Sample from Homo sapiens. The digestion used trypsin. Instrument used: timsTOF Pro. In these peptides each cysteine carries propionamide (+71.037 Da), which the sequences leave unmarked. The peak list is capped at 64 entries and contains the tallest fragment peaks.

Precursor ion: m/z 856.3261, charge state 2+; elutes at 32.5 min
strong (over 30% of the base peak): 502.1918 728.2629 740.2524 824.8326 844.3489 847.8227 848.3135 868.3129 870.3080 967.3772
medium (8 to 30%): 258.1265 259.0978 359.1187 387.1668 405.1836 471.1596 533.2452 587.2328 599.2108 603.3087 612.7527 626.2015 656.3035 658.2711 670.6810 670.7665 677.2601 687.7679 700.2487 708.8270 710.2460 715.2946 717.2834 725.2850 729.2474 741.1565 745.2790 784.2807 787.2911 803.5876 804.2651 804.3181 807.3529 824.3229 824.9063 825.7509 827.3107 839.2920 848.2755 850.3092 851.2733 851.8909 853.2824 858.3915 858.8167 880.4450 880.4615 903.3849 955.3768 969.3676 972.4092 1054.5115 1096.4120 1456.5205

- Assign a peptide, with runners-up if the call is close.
  WAEDNEVQNCMACG
Confidence: confident

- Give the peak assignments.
  y5 at 626.2015, y6 at 740.2524, y7 at 868.3129, y8 at 967.3772, y9 at 1096.4120, b2 at 258.1265, b3 at 387.1668, b4 at 502.1918, b6 at 745.2790, b7 at 844.3489, b8 at 972.4092, y7-NH3 at 851.2733, b5-NH3 at 599.2108, b6-NH3 at 728.2629, b7-NH3 at 827.3107, b8-NH3 at 955.3768, a6 at 717.2834, precursor-NH3 2+ at 847.8227, int EDN at 359.1187

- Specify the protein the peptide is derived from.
  Early endosome antigen 1 (EEA1, Q15075), residues 1349 to 1362.

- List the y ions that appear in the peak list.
  y5, y6, y7, y8 and y9.

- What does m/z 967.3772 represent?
  The annotation at m/z 967.3772 is y8, which stands for the last 8 residues (VQNCMACG), charge 1+.

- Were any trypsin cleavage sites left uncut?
  None present.